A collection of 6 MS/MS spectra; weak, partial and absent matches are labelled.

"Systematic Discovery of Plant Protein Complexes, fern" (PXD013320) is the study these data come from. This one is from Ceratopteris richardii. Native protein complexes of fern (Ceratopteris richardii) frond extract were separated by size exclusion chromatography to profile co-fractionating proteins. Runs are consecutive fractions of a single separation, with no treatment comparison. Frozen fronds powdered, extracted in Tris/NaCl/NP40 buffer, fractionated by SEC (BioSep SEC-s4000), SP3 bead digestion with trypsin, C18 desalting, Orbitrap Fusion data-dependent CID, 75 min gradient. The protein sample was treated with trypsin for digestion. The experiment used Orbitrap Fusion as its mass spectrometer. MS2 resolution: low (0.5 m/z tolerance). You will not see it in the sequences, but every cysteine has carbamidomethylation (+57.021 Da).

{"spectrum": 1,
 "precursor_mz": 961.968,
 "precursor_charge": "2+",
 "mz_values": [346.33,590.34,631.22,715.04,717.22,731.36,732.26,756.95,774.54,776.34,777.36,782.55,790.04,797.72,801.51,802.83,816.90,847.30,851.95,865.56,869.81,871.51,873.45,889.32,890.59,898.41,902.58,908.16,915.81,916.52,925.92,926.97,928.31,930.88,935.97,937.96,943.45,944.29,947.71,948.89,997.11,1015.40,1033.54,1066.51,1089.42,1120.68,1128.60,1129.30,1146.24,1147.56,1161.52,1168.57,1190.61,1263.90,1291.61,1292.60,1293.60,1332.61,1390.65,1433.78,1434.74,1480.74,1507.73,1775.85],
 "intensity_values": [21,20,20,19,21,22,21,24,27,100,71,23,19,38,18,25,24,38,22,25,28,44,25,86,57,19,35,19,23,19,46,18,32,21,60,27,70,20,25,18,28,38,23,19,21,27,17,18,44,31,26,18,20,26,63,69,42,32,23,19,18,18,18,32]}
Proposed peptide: VMDADVTDSVIGEGCIIK as its M+1 isotope
Confidence: 99%
Modified residues: only the fixed ones; Residues the ladder does not order: V1-D3, A4-D5, S9-V10, G12-E13, G14-I17
Peak identities:
776.34,y7
889.32,y8
1291.61,y12
847.30,b8
1015.40,b10-H2O
1332.61,b13
1775.85,b17
1390.65,y13
1033.54,b10
346.33,b3
590.34,y5
631.22,b6
1190.61,y11
1128.60,b11-H2O

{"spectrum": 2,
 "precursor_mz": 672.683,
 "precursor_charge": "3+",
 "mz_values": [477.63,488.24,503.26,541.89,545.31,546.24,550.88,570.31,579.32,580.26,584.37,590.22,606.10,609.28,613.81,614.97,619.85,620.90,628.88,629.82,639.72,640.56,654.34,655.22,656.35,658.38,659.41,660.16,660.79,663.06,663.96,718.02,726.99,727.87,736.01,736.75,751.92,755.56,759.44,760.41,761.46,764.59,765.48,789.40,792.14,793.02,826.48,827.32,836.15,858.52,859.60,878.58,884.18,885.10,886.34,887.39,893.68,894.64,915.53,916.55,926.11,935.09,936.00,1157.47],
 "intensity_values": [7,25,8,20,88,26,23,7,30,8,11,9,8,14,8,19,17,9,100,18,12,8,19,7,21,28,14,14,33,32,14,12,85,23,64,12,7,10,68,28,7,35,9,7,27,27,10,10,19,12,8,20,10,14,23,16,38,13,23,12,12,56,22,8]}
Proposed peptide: DSERPIEGSEGVTLGDLLK as its M+1 isotope
Confidence: 99%
Modified residues: none; Residues the ladder does not order: D1-E10, G15-L17
Peak identities:
628.88,b12 2+
545.31,y5
726.99,b14-H2O 2+
759.44,y7
736.01,b14 2+
935.09,b18 2+
764.59,y15 2+ or b15 2+
579.32,b11 2+
658.38,y6
760.41,y7 M+1
546.24,y5 M+1
488.24,b4 or y4
550.88,b10 2+
915.53,y9
878.58,b17 2+
541.89,b10-H2O 2+
916.55,y9 M+1
858.52,y8
926.11,b18-H2O 2+
755.56,b15-H2O 2+ or y15-H2O 2+
859.60,y8 M+1
1157.47,b11
570.31,b11-H2O 2+

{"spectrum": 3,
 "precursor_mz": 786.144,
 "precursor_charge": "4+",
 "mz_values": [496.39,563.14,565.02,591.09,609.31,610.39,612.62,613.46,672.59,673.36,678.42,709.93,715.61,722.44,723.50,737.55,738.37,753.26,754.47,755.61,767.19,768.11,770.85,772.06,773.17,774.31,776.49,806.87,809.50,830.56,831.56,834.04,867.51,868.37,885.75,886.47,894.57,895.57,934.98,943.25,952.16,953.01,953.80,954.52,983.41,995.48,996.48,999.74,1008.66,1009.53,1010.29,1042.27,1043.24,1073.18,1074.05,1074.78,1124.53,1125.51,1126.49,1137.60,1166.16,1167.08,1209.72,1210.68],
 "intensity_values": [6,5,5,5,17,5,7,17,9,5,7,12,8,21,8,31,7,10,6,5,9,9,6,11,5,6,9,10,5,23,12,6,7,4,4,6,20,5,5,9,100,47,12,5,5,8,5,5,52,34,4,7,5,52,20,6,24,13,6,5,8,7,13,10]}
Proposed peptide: IPVADILSGEEIDQWYDLTDEHDKPIK as its M+2 isotope
Confidence: 90%
Modified residues: none; Residues the ladder does not order: I1-D5, G9-E10, Y16-E21, H22-K27
Peak identities:
952.16,y15 2+
1008.66,y16 2+
1073.18,y17 2+
737.55,y6
1124.53,b11
830.56,y13 2+
722.44,b7
894.57,y14 2+
609.31,b6
1125.51,b11 M+1
1209.72,y20 2+
806.87,y20 3+
723.50,b7 M+1
1166.16,y19 2+
995.48,b10
738.37,y6 M+1
834.04,b15 2+
496.39,b5
809.50,b8
996.48,b10 M+1
610.39,b6 M+1

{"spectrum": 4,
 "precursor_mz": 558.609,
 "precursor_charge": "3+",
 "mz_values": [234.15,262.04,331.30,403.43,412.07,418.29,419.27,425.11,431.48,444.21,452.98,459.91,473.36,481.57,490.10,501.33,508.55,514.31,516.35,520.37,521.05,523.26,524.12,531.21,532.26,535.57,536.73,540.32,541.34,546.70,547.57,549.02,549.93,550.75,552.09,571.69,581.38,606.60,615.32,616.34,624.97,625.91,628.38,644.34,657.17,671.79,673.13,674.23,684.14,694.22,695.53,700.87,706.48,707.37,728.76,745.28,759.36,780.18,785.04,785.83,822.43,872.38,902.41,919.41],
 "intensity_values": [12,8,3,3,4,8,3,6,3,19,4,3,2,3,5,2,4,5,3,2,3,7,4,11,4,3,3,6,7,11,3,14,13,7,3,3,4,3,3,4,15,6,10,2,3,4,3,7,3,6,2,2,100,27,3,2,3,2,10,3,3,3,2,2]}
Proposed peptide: NFYSTTHGAYLSGVR as its M+1 isotope
Confidence: 99%
Modified residues: none; Residues the ladder does not order: N1-F2, T5-H7, G8-Y10, G13-R15
Peak identities:
706.48,y13 2+
624.97,y12 2+
234.15,a2
531.21,y5
628.38,b11 2+
418.29,y4
262.04,b2
425.11,b3
532.26,y5 M+1
671.79,b12 2+
581.38,y11 2+
419.27,y4 M+1
822.43,y8
571.69,b10 2+

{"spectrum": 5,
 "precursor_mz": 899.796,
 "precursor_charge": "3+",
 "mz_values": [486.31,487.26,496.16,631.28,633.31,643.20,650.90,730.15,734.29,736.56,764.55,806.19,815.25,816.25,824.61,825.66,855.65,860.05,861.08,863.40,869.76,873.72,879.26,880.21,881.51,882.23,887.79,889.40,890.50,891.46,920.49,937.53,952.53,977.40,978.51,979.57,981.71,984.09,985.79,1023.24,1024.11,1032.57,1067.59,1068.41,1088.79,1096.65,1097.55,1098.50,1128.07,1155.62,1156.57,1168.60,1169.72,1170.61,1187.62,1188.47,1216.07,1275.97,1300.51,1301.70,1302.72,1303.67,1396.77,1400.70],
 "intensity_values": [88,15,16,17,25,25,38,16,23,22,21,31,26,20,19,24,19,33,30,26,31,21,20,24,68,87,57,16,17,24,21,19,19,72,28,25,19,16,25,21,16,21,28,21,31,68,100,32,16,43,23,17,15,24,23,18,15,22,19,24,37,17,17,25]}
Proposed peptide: APEGFFSGLAPILVQTM(+15.99)GETFPELK as its M+2 isotope
Confidence: 99%
Modified residues: oxidation on M17; Residues the ladder does not order: A1-F5, F6-A10, P11-I12, V14-Q15, P22-K25
Peak identities:
1097.55,y20 2+
486.31,y4
977.40,b10
1096.65,b21-H2O 2+
650.90,b13 2+
860.05,y15 2+
806.19,b16-H2O 2+
978.51,b10 M+1
1067.59,y9
863.40,y7
633.31,y5
1187.62,b12
734.29,y6
1068.41,y9 M+1
920.49,y8
764.55,b15 2+
981.71,b19 2+
1188.47,b12 M+1
631.28,b6-H2O
1168.60,y10
1169.72,y10 M+1
487.26,y4 M+1

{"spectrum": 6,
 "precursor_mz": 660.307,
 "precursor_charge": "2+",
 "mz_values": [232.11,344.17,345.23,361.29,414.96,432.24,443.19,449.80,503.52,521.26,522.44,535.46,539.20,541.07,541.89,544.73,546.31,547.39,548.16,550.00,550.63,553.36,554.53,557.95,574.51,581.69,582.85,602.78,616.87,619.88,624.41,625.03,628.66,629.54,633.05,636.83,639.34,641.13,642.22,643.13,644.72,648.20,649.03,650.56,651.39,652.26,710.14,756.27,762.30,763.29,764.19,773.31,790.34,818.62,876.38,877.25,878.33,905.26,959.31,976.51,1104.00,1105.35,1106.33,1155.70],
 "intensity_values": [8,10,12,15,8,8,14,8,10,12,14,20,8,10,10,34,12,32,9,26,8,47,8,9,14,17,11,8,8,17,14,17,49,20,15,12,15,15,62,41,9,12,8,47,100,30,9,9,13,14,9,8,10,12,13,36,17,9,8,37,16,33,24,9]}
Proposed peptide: TIEVN(+0.98)NTDAEGR
Confidence: 75%
Other contenders: TIEVNN(+0.98)TDAEGR, 20%
The doubt is over which residue is modified.
Peak identities (top candidate):
651.39,precursor-H2O 2+
553.36,y10 2+
976.51,y9
877.25,y8
1105.35,y10
547.39,y5
1106.33,y10 M+1
878.33,y8 M+1
361.29,y3
443.19,b4
762.30,y7
648.20,y6
344.17,b3
432.24,y4
773.31,b7
232.11,y2